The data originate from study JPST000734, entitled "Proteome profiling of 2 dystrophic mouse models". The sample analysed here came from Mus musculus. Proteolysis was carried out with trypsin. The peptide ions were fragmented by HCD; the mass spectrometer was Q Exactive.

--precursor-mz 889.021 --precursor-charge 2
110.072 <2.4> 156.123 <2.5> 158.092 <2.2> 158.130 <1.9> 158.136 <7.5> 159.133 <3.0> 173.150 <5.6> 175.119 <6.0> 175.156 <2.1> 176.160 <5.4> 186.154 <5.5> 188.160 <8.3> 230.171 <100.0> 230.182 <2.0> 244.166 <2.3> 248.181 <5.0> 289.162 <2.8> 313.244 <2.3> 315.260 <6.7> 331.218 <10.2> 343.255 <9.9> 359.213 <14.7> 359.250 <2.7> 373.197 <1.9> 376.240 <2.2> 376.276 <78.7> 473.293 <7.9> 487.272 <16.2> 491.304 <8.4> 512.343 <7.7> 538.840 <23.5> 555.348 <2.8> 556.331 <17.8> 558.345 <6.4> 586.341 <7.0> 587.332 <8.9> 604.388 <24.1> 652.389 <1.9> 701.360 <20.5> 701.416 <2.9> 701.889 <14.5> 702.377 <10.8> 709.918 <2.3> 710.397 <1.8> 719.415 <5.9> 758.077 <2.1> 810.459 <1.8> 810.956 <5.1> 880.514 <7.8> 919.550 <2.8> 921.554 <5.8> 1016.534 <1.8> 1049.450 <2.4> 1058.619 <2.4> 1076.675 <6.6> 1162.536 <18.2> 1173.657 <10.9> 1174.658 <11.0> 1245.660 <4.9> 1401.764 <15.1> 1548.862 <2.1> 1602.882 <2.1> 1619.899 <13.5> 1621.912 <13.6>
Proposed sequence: (tmt)-EQVDK(tmt)DLDK(tmt), probability 0.99
Modified residues: a TMT 6/10/11-plex tag on the N-terminus, a TMT 6/10/11-plex tag on K5 and a TMT 6/10/11-plex tag on K9 | Molecular formula: C69[13C]12H136N15[15N]3O25 | Theoretical neutral mass: 1776.0238 Da | Share of listed intensity explained: 60% | Bond coverage: 8 of 8 | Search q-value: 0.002 | Order not shown by the fragments: none
What each peak is:
m/z 230.171: cleaved tag
m/z 331.218: a(1)
m/z 359.213: b(1)
m/z 359.250: y(1)-17
m/z 376.276: y(1)
m/z 473.293: y(2)-18
m/z 487.272: b(2)
m/z 491.304: y(2)
m/z 538.840: y(5)^2
m/z 558.345: a(3)
m/z 586.341: b(3)
m/z 587.332: b(6)^2
m/z 604.388: y(3)
m/z 709.918: y(8)^2
m/z 719.415: y(4)
m/z 880.514: precursor-17^2
m/z 1058.619: b(5)
m/z 1076.675: y(5)
m/z 1173.657: b(6)
m/z 1174.658: b(6) iso1
m/z 1401.764: b(8)